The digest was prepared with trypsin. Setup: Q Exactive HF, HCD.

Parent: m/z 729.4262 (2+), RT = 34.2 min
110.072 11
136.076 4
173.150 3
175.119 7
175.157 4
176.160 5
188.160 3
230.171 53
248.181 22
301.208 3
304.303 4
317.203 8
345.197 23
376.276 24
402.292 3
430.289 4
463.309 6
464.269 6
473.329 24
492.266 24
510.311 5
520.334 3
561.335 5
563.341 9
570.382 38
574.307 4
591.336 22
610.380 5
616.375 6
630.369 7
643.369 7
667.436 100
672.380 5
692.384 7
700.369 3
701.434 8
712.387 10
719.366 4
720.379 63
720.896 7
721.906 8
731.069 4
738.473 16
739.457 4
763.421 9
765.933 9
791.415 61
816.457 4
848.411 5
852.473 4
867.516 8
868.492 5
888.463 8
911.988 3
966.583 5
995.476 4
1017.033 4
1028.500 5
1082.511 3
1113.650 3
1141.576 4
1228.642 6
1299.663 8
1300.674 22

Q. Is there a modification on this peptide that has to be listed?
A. Yes. Present: a TMT 6/10/11-plex tag on the N-terminus and a TMT 6/10/11-plex tag on K9.

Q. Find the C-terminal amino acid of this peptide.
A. Lysine [K].

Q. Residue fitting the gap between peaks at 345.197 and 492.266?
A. The interval measures 147.069 and matches phenylalanine (F), residue mass 147.068.

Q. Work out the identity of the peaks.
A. 667.436: y4, 720.379: b4, 791.415: b5, 230.171: intact tag, 570.382: y3, 376.276: y1, 473.329: y2, 492.266: b2, 345.197: b1, 591.336: b3, 738.473: y5, 763.421: a5, 563.341: a3, 317.203: a1, 867.516: y6, 888.463: b6, 692.384: a4, 464.269: a2, 966.583: y7, 1113.650: y8

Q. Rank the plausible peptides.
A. [TMT6plex]-DFVEAPPPK[TMT6plex]
Posterior probability: 0.99
Probably co-isolated: [TMT6plex]-SIC[Carbamidomethyl]EEFSK[TMT6plex] (2+, m/z 729.39): 430.289: b2, 463.309: y2, 610.380: y3, 719.366: b4, 995.476: b6, 1028.500: y6, 1082.511: b7, 1141.576: y7